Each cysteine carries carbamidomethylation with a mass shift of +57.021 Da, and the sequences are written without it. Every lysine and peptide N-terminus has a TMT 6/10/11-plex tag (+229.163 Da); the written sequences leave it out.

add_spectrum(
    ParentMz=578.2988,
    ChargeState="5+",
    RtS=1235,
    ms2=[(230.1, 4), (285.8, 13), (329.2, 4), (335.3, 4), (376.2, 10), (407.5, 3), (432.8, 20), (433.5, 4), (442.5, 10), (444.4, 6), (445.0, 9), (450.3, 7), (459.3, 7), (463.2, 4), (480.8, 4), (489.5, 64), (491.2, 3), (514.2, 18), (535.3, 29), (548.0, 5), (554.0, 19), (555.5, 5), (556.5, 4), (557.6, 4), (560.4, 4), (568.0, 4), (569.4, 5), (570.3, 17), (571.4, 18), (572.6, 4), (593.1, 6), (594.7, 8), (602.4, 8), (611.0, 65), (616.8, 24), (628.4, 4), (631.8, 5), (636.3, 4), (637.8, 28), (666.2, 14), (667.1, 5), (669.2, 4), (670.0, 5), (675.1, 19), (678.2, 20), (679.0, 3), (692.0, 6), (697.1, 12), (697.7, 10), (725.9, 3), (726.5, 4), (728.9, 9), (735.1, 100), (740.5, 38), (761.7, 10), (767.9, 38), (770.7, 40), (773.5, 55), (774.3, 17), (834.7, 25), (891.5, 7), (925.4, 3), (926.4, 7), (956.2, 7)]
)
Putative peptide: VLQVECHPYLAQNELIAHCHAR
Match probability: 0.99
Runners-up: none close
PTMs: only the fixed ones
Formula: C123[13C]4H200N37[15N]O35S2
Monoisotopic mass: 2886.4584 Da
Error: -0.3 ppm
Share of listed intensity explained: 57%
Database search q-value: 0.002
Taxon: Mus musculus
Measured neutral mass: 2886.458 Da
Residues the ladder does not order: E5-Y9, A17-R22
Fragment annotation: 285.8: b3 2+, 329.2: b1, 376.2: y6 2+, 432.8: y7 2+, 442.5: b2, 489.5: y8 2+, 554.0: y9 2+, 570.3: b3, 611.0: y10 2+, 675.1: y11 2+, 678.2: b9 2+, 735.1: b10 2+, 740.5: y18 3+, 770.7: b11 2+, 773.5: y19 3+, 834.7: b12 2+, 891.5: b13 2+, 956.2: b14 2+

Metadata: Sample organism: Mus musculus. Sample details: material: liver; strain: Collaborative Cross inbred strains (mixed); mixed: 10 Collaborative Cross mice of both sexes plus pooled reference channel. Proteolysis was carried out with trypsin. Measured on Orbitrap Fusion Lumos (CID). The fragment scans are low resolution (about ±0.5 m/z).